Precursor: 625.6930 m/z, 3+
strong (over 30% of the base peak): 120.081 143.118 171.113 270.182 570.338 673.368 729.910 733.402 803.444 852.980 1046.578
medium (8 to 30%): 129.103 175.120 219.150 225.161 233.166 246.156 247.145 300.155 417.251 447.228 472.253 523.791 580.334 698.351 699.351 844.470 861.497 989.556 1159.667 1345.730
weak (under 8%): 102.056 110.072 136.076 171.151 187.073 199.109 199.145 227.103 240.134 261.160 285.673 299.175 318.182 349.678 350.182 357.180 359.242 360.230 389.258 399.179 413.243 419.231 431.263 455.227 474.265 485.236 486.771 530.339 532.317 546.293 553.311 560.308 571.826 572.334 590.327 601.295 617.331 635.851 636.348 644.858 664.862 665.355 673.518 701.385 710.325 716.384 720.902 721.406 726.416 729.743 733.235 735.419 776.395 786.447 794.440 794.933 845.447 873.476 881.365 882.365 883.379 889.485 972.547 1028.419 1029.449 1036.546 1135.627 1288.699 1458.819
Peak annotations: y1 +R = 175.120; y2 +A = 246.156; y3 +L = 359.242; y5 +PN = 570.338; y5^2 = 285.673; y6 +Y = 733.402; y7 +K = 861.497; y8 +Q = 989.556; y9 +G = 1046.578; y9^2 = 523.791; y10 +L = 1159.667; y10^2 = 580.334; y11 +E = 1288.699; y11^2 = 644.858; y12 +G = 1345.730; y12^2 = 673.368; y13 +L = 1458.819; y13^2 = 729.910; y14^2 +F = 803.444; y15^2 +V = 852.980; b2 +AV = 171.113; b3 +V = 270.182; b4 +F = 417.251; b5 +L = 530.339; y5-NH3 = 553.311; y7-NH3 = 844.470; y8-NH3^2 = 486.771; y11-H2O^2 = 635.851; y11-NH3^2 = 636.348; y13-H2O^2 = 720.902; y14-H2O^2 = 794.440; y14-NH3^2 = 794.933; a2 = 143.118; a4 = 389.258; internal VV-CO = 171.151; internal GE = 187.073; internal VV = 199.145; internal VF-CO = 219.150; internal FL-CO = 233.166; internal VF = 247.145; internal FL = 261.160; internal LGQ = 299.175; internal LGE = 300.155; internal FLG = 318.182; internal GELG = 357.180; internal VFL = 360.230; internal LGEL = 413.243; internal FLGE = 447.228; Imm-E = 102.056; Imm-F = 120.081; Imm-Y = 136.076
Interpretation: AVVFLGELGQKYPNLAR 99%
Modified residues: none
Precursor mass error: +8.4 ppm
Bond coverage: 14 of 16
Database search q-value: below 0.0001
Protein: Oxidoreductase, FAD/iron-sulfur cluster-binding domain protein (DVU_3071, Q726N5)
Protein positions: 568-584
Taxon: Nitratidesulfovibrio vulgaris
Precursor neutral mass: 1874.057 Da
Order not shown by the fragments: A1-V2, P13-N14
Looks chimeric with: FNHFYGDFFPEPEAR [z=3] - b3 = 399.179; y4 = 472.253; y5 = 601.295; y6 = 698.351; b7 = 881.365

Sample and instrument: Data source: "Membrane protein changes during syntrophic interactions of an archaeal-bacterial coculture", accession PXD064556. The study covers Nitratidesulfovibrio vulgaris str. Hildenborough and Methanococcus maripaludis S2. Recorded for this sample: material: whole cells; medium: CCMA medium, anaerobic, 37 °C; time: stationary phase. The digesting enzyme was trypsin. The instrument was Orbitrap Exploris 480, and the fragmentation method was HCD.